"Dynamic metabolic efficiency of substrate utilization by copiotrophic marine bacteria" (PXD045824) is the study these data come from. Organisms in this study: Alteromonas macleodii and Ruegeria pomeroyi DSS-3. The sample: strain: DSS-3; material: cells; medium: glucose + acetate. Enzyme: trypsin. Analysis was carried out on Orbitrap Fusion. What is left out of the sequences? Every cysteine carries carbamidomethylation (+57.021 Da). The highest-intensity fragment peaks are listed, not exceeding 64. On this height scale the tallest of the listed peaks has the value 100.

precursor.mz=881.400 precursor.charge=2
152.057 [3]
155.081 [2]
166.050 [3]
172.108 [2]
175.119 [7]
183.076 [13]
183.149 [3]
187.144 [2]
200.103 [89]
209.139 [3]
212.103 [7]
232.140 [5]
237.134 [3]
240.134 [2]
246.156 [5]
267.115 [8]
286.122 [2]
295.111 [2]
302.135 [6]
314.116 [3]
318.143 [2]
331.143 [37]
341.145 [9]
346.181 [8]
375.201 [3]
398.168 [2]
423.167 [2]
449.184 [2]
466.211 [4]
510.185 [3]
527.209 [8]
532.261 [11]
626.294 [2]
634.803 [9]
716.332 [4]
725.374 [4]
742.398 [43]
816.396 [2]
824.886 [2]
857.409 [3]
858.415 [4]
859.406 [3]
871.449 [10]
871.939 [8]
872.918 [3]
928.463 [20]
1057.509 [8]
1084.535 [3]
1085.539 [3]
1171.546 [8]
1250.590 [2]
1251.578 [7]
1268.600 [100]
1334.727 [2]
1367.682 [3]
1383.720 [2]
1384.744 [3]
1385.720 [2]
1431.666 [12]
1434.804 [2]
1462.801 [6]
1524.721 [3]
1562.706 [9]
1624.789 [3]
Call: AQMYPNEGEPIWNGR (0.99)
Monoisotopic mass: 1760.7941 Da | Intensity explained: 81% | Backbone bonds with an ion: 12 of 14 | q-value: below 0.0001 | Observed mass: 1760.785 Da | Stretches of unproven order: A1-Q2, P10-I11
Assignments: 175.119 y1, 232.140 y2, 346.181 y3, 532.261 y4, 742.398 y6, 871.449 y7, 928.463 y8, 1057.509 y9, 1171.546 y10, 1268.600 y11, 634.803 y11^2+, 1431.666 y12, 716.332 y12^2+, 1562.706 y13, 200.103 b2, 331.143 b3, 725.374 y6-NH3, 1250.590 y11-H2O, 1251.578 y11-NH3, 626.294 y11-NH3^2+, 183.076 b2-NH3, 314.116 b3-NH3, 172.108 a2, 212.103 int(PN), 267.115 int(MY-CO), 295.111 int(MY), 341.145 int(PNE), 398.168 int(PNEG), 423.167 int(QMY), 527.209 int(PNEGE)